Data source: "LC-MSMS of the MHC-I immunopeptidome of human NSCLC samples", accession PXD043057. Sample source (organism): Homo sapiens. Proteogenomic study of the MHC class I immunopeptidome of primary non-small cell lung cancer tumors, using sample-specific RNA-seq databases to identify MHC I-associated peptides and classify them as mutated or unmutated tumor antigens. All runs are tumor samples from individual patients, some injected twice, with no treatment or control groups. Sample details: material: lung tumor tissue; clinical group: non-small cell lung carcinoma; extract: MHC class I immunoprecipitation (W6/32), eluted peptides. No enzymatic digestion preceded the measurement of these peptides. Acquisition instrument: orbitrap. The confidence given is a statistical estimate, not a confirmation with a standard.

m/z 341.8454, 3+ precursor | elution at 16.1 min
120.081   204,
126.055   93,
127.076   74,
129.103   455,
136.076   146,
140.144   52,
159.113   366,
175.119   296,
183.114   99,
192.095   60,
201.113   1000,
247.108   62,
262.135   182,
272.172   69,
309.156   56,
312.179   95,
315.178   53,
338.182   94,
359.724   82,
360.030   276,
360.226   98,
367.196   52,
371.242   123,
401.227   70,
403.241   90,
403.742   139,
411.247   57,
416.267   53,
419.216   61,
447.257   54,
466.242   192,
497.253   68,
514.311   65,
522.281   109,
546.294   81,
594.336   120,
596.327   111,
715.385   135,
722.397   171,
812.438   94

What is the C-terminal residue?
Arginine, symbol R.

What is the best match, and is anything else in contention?
SVDGAKQYR 0.99

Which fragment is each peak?
136.076	imm(Y)
159.113	a2
175.119	y1
338.182	y2
419.216	y7²⁺
466.242	y3
594.336	y4
722.397	y6

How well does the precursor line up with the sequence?
By calculation the m/z is 341.8454, which means an error of -0.1 ppm.

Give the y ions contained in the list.
y1, y2, y3, y4, y6 and y7.

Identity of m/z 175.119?
The signal at m/z 175.119 corresponds to y1, namely the last residue (R), charge 1+.

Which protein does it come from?
Complement C4-A (C4A, P0C0L4), residues 574 to 582 (shared; other genes: 1).